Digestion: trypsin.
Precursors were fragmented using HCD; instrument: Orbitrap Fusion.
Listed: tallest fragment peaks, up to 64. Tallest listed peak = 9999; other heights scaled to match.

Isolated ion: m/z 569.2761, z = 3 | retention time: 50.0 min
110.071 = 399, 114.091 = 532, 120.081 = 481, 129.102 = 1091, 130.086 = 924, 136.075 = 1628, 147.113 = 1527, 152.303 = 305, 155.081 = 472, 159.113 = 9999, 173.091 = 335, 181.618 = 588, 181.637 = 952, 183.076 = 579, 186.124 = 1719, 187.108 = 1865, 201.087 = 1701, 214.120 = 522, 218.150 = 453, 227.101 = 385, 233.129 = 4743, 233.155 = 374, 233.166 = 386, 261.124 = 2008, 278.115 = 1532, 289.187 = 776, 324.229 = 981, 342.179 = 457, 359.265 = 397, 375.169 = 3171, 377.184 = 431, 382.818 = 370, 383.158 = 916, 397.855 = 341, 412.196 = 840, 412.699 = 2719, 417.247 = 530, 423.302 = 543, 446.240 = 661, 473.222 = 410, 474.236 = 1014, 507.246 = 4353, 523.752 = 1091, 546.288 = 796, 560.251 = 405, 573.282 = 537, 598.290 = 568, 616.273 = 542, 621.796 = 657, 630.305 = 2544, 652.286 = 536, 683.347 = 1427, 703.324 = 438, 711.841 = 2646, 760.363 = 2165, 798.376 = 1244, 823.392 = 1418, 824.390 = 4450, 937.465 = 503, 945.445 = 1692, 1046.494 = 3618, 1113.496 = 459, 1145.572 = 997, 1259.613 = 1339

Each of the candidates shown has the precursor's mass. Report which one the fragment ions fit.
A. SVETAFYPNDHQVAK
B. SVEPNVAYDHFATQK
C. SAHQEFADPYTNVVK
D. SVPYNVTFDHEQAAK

Answer: D
Compare the matched b and y ions: 6 for A, 3 for B, 1 for C and 19 for D.

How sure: firm, 99%
Labelled peaks:
mz,ion
110.071,imm. H
120.081,imm. F
129.102,y1-H2O
130.086,y1-NH3
136.075,imm. Y
147.113,y1
159.113,a2
186.124,int NV-CO
187.108,b2
214.120,int NV
218.150,y2
233.129,int PY-CO
261.124,int PY
278.115,int YN
289.187,y3
342.179,y6 2+
375.169,int PYN
377.184,int YNV
417.247,y4
473.222,y8 2+
474.236,int VPYN
507.246,y13 3+
523.752,y9 2+
546.288,y5
573.282,y10 2+
621.796,y11-NH3 2+
630.305,y11 2+
683.347,y6
703.324,y12-NH3 2+
711.841,y12 2+
760.363,y13 2+
798.376,y7
945.445,y8
1046.494,y9
1145.572,y10
1259.613,y11